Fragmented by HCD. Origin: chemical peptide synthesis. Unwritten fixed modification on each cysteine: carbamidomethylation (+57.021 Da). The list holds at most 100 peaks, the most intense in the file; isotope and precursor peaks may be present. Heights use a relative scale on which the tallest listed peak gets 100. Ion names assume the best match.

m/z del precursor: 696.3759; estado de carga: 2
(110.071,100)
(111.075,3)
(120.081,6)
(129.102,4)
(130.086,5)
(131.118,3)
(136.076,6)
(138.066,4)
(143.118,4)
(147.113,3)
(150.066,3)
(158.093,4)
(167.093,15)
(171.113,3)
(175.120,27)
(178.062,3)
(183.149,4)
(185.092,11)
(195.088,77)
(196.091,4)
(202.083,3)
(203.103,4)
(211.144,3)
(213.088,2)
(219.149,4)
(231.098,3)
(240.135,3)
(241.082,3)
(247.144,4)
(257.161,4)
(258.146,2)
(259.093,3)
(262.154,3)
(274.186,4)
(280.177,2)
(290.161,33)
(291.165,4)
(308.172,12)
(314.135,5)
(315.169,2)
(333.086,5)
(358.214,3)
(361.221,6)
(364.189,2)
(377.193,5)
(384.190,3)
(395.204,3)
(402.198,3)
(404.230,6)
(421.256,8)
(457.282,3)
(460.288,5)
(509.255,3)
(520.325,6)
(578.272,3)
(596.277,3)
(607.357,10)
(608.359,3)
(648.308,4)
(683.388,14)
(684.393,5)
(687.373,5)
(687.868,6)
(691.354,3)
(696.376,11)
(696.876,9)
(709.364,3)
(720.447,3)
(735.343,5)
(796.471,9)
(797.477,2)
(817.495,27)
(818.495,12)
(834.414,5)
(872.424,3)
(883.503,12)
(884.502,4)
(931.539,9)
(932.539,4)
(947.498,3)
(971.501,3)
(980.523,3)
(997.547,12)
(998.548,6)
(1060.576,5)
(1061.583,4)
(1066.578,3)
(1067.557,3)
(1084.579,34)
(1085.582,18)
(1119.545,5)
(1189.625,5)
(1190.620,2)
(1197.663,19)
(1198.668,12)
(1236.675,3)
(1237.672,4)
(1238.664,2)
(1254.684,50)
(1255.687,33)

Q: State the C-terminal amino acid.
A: R (arginine).

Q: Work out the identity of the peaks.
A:
175.120 → y1
274.186 → y2
421.256 → y3
520.325 → y4
683.388 → y5
796.471 → y6
883.503 → y7
997.547 → y8
1084.579 → y9
1197.663 → y10
1254.684 → y11
195.088 → b2
308.172 → b3
395.204 → b4
596.277 → b6
709.364 → b7
872.424 → b8
971.501 → b9
158.093 → y1-NH3
257.161 → y2-NH3
404.230 → y3-NH3
980.523 → y8-NH3
1066.578 → y9-H2O
1067.557 → y9-NH3
1236.675 → y11-H2O
290.161 → b3-H2O
377.193 → b4-H2O
578.272 → b6-H2O
691.354 → b7-H2O
167.093 → a2
280.177 → a3
687.373 → p-H2O^2
687.868 → p-NH3^2
696.376 → p^2
143.118 → internal GL-CO
171.113 → internal GL
202.083 → internal SN
219.149 → internal VF-CO
240.135 → internal GLS-H2O
247.144 → internal VF
258.146 → internal GLS
315.169 → internal LSN
364.189 → internal SIY
402.198 → internal LSNS
110.071 → immonium H
120.081 → immonium F
136.076 → immonium Y
111.075 → immonium H iso1
196.091 → b2 iso1
291.165 → b3-H2O iso1
684.393 → y5 iso1
696.876 → p^2 iso1
797.477 → y6 iso1
884.502 → y7 iso1
998.548 → y8 iso1
1085.582 → y9 iso1
1198.668 → y10 iso1
1237.672 → y11-H2O iso1
1255.687 → y11 iso1

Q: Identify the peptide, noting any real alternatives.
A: HGLSNSIYVFVR
Posterior probability: 99%
Probable second peptide in the scan: TTEENPIFVVSR, 2+, precursor 696.36. Ions: b2 203.103, y2 262.154, y3 361.221, y4 460.288, y5 607.357, y7 817.495, y8 931.539, y9 1060.576, y10 1189.625